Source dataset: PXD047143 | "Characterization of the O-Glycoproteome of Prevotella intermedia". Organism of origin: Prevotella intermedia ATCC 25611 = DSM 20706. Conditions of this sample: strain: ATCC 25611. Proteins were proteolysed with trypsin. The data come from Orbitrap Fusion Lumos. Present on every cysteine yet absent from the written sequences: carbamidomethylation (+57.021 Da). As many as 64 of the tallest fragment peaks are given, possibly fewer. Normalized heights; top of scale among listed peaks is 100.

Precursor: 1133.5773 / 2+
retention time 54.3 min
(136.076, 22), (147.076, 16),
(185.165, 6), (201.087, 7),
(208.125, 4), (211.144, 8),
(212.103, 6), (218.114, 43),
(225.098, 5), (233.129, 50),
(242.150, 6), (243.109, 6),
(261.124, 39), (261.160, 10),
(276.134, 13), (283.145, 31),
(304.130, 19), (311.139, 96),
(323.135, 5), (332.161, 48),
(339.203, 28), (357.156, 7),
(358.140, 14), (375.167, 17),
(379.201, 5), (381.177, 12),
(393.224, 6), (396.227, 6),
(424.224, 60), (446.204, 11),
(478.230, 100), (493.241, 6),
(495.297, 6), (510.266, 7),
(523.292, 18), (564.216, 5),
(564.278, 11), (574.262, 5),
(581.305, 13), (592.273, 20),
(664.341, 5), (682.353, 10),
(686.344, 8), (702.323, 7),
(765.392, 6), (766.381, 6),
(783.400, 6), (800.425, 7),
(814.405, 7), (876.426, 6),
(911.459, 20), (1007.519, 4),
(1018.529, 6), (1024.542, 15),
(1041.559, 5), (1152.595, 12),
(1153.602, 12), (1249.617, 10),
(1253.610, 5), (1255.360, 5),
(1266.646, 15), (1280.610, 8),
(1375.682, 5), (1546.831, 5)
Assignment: YFIVPLQGNATTQLQNPYAQ (0.90)
Precursor mass error: -1.3 ppm; Explained intensity: 70%; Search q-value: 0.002; Measured neutral mass: 2265.140 Da; Peptide ends: one end was not made by the enzyme; Stretches of unproven order: Y1-F2, P5-L14
Labelled peaks:
136.076	Imm-Y
147.076	y1
201.087	y2-17
211.144	internal PL
212.103	internal NP
218.114	y2
233.129	internal PY-28
242.150	internal LQ
243.109	internal QN
261.124	internal PY
261.160	internal FI
283.145	a2
311.139	b2
332.161	internal PYA
339.203	internal PLQ
375.167	internal NPY
381.177	y3
396.227	a3
424.224	b3
446.204	internal NPYA
478.230	y4
495.297	a4
510.266	internal PLQGN
523.292	b4
581.305	internal PLQGNA
592.273	y5
1546.831	b14